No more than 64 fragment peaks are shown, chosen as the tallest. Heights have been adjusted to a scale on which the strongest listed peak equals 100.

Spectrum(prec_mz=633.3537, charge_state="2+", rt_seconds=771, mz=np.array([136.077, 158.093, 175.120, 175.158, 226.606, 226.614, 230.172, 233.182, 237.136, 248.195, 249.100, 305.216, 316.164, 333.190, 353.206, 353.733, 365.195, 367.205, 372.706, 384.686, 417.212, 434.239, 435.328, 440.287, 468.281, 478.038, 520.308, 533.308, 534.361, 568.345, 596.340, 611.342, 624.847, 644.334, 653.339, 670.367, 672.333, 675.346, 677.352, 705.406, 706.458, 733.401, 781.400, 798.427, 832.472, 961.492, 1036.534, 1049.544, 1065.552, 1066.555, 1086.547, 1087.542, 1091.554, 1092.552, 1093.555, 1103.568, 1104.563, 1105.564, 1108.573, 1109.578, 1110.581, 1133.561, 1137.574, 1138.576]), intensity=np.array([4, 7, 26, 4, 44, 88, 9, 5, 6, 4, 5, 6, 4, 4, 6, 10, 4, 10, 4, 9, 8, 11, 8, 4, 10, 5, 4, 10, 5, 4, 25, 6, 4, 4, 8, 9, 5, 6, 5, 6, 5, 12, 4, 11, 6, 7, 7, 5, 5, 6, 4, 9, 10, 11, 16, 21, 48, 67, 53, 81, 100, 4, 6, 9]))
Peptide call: (+304.21)-YQHVTGTR
Reliability: secure
Modified residues: a TMTpro tag on the N-terminus
Molecular formula: C49[13C]7H89N15[15N]2O16
Error: +6.3 ppm
Matched intensity: 20%
Bond coverage: 6 of 7
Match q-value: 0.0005
From protein: Mitochondrial intermediate peptidase (Mipep, A6H611)
Residues: 508-515
Precursor neutral mass: 1264.693 Da
Order taken from the database: G6-T7
Marked peaks:
m/z 136.077: Y immonium
m/z 158.093: y1-NH3+
m/z 175.120: y1+
m/z 305.216: tag ion
m/z 316.164: y3-NH3+
m/z 333.190: y3+
m/z 417.212: y4-NH3+
m/z 434.239: y4+
m/z 440.287: a1+
m/z 468.281: b1+
m/z 533.308: y5+
m/z 568.345: a2+
m/z 596.340: b2+
m/z 653.339: y6-NH3+
m/z 670.367: y6+
m/z 705.406: a3+
m/z 733.401: b3+
m/z 781.400: y7-NH3+
m/z 798.427: y7+
m/z 832.472: b4+

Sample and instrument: Species sampled: Mus musculus. Sample details: run type: fraction series; material: neocortex; fraction: basic pH fraction 64. The protease here was trypsin. Which instrument and fragmentation? Orbitrap Exploris 480 and HCD.